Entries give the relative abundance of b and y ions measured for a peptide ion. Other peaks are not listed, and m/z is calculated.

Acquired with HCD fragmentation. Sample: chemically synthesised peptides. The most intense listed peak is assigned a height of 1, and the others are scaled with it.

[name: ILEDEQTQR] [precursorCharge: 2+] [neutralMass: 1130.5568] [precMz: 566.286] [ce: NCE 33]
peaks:
175.119 | 0.070 <y1>
227.175 | 0.210 <b2>
404.225 | 0.050 <y3>
532.284 | 0.110 <y4>
661.326 | 0.230 <y5>
776.353 | 0.350 <y6>
905.396 | 1.000 <y7>
1018.480 | 0.370 <y8>

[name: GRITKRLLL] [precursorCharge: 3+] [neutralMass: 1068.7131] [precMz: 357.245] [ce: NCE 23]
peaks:
132.102 | 0.240 <y1>
214.130 | 0.030 <b2>
245.186 | 0.030 <y2>
327.214 | 0.020 <b3>
356.732 | 0.190 <b6++>
413.275 | 0.180 <b7++>
428.262 | 0.030 <b4>
428.803 | 0.020 <y7++>
469.817 | 1.000 <b8++>
514.371 | 0.070 <y4>
642.466 | 0.030 <y5>

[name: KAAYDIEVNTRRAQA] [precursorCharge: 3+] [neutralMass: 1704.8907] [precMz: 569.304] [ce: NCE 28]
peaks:
200.139 | 0.060 <b2>
271.176 | 0.030 <b3>
434.240 | 0.020 <b4>
458.260 | 0.120 <y8++>
522.781 | 0.020 <y9++>
549.267 | 0.050 <b5>
579.323 | 0.210 <y10++>
636.836 | 0.130 <y11++>
718.368 | 0.210 <y12++>
753.887 | 0.660 <y13++>
789.405 | 1.000 <y14++>
791.393 | 0.030 <b7>

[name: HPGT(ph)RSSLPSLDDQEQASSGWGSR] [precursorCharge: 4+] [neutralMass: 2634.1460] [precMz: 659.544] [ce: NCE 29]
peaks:
175.119 | 0.140 <y1>
235.119 | 0.300 <b2>
319.172 | 0.220 <y3>
458.705 | 0.140 <b8++>
468.220 | 0.070 <y9++>
505.252 | 0.270 <y4>
550.748 | 0.160 <b10++>
562.273 | 0.420 <y5>
567.581 | 0.190 <b15+++>
607.290 | 0.160 <b11++>
649.305 | 0.490 <y6>
664.803 | 0.480 <b12++>
722.317 | 0.470 <b13++>
736.337 | 1.000 <y7>
786.346 | 0.540 <b14++>
807.374 | 0.850 <y8>
833.370 | 0.070 <y23+++>
850.867 | 0.330 <b15++>
914.897 | 0.170 <b16++>
916.404 | 0.240 <b8>
935.433 | 0.310 <y9>

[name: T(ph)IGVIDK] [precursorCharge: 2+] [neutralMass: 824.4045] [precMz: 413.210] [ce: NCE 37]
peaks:
147.113 | 0.490 <y1>
262.140 | 1.000 <y2>
322.703 | 0.020 <y6++>
375.224 | 0.570 <y3>
474.292 | 0.130 <y4>
531.314 | 0.980 <y5>
644.398 | 0.210 <y6>